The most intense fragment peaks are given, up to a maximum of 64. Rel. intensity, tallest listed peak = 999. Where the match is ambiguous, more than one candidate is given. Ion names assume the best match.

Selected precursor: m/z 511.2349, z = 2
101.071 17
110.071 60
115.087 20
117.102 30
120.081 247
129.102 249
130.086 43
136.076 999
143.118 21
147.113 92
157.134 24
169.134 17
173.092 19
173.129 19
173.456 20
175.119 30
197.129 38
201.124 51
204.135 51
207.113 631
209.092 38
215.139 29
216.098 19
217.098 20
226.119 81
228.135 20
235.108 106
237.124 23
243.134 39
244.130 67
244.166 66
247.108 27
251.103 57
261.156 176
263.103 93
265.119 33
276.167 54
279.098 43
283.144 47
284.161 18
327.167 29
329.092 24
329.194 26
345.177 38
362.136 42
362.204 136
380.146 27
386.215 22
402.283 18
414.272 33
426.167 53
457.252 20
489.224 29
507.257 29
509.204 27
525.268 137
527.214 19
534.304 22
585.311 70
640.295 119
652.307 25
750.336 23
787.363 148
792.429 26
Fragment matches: 120.081 imm(F) | 129.102 y1-H2O | 130.086 y1-NH3 | 136.076 imm(Y) | 147.113 y1 | 207.113 a2 | 216.098 int TN | 217.098 b2-H2O | 235.108 b2 | 237.124 int YT-CO | 244.130 y2-NH3 | 247.108 int YT-H2O | 251.103 int DY-CO | 261.156 y2 | 263.103 int FD | 265.119 int YT | 279.098 int DY | 345.177 y3-NH3 | 362.136 int DYT-H2O | 362.204 y3 | 380.146 int DYT | 426.167 int YFD | 507.257 y4-H2O | 525.268 y4 | 527.214 int FDYT | 640.295 y5 | 787.363 y6
Best candidate: AYFDYTNK
Estimated probability: 99%
Alternative assignments: -
PTMs: none; Calculated monoisotopic mass: 1020.4553 Da; Precursor mass error: -0.0 ppm; Share of listed intensity explained: 75%; Backbone bonds with an ion: 6 of 7; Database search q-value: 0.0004; From protein: Autotransporter beta-domain protein (HMPREF0397_1283, D5RDJ8); Measured neutral mass: 1020.455 Da; Residues the ladder does not order: A1-Y2

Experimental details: organism=Fusobacterium nucleatum subsp. nucleatum ATCC 23726. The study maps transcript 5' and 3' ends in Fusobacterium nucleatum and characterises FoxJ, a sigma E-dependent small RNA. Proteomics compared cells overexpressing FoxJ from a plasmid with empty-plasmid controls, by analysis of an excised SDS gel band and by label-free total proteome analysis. Sample conditions: strain: ATCC 23726; material: cells; genome: NZ_CP028109.1. Proteins were cut into peptides with trypsin. Fragmentation was carried out by HCD, with Orbitrap Fusion as the instrument.